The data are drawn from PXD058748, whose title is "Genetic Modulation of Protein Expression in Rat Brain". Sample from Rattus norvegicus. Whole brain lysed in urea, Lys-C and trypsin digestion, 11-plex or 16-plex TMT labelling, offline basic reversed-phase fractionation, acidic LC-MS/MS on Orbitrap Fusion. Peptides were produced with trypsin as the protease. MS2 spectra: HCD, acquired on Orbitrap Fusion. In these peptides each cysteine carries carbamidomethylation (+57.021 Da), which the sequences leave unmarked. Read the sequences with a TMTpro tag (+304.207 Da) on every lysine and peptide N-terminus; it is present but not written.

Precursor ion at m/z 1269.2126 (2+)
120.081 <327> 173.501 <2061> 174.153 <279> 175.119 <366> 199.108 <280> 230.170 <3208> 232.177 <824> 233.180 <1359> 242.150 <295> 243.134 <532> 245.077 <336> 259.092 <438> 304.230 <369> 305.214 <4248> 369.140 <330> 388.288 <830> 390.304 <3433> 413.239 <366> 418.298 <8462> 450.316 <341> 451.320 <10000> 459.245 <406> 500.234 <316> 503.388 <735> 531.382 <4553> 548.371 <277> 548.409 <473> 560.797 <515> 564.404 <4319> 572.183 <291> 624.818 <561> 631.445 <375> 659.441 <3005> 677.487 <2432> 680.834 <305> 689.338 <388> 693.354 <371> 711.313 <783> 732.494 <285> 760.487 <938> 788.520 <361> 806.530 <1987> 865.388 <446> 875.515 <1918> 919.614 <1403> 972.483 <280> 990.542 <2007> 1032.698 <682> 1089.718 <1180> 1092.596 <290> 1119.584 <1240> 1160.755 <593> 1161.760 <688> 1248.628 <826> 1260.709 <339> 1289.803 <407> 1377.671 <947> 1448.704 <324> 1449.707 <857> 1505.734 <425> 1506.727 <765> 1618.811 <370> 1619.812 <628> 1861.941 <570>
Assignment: LLQTDDEEEAGLLELLK - 99%
Modified residues: only the fixed ones
Elemental formula: C100[13C]14H191N21[15N]4O38
Calculated monoisotopic mass: 2536.4133 Da
Mass error: -1.0 ppm
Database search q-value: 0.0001
Species: Rattus norvegicus
Observed mass: 2536.411 Da
Residues the ladder does not order: none
Assignments:
242.15  internal LQ
243.13  internal LE
245.08  internal DE
259.09  internal EE
305.21  whole tag
390.30  a1+
413.24  internal GLLE
418.30  b1+
451.32  y1+
503.39  a2+
531.38  b2+
564.40  y2+
631.45  a3+
659.44  b3+
677.49  y3+
732.49  a4+
760.49  b4+
788.52  y4-H2O+
806.53  y4+
875.52  b5+
919.61  y5+
990.54  b6+
1032.70  y6+
1089.72  y7+
1119.58  b7+
1160.76  y8+
1161.76  y8+ isotope
1248.63  b8+
1260.71  p-NH3++
1289.80  y9+
1377.67  b9+
1448.70  b10+
1505.73  b11+
1506.73  b11+ isotope
1618.81  b12+
1619.81  b12+ isotope